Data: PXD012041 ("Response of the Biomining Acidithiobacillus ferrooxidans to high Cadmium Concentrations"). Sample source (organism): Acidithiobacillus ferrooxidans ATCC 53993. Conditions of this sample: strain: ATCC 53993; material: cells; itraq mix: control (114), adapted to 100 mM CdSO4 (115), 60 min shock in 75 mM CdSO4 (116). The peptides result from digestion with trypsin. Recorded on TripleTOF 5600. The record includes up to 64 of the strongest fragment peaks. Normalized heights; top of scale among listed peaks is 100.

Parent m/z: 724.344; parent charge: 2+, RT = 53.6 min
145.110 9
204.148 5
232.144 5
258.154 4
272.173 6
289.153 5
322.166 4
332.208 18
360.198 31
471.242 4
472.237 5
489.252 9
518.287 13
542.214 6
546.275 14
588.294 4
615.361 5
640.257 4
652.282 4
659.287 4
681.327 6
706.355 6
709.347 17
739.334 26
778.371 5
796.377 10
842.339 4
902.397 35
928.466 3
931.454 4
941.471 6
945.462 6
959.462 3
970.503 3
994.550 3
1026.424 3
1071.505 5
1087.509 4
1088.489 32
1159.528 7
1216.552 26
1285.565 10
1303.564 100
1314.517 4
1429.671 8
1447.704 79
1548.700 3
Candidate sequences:
1) [iTRAQ4plex]-SGAWYSYQGER	confident
PTMs: an iTRAQ 4-plex tag on the N-terminus; Molecular formula: C62[13C]3H90N17[15N]O20; Theoretical neutral mass: 1446.6650 Da; Explained intensity: 48%; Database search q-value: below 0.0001; Species: Acidithiobacillus ferrooxidans; Neutral mass: 1446.673 Da; Stretches of unproven order: G9-R11
Identified fragments:
y7 902.397
y8 1088.489
b3 360.198
y6 739.334
y10 1216.552
a3 332.208
b5 709.347
b4 546.275
a4 518.287
b6 796.377
y4 489.252
whole tag 145.110
y9 1159.528
a1 204.148
b1 232.144
b6-H2O 778.371
y4-H2O 471.242
a7 931.454
b8 1087.509
b7 959.462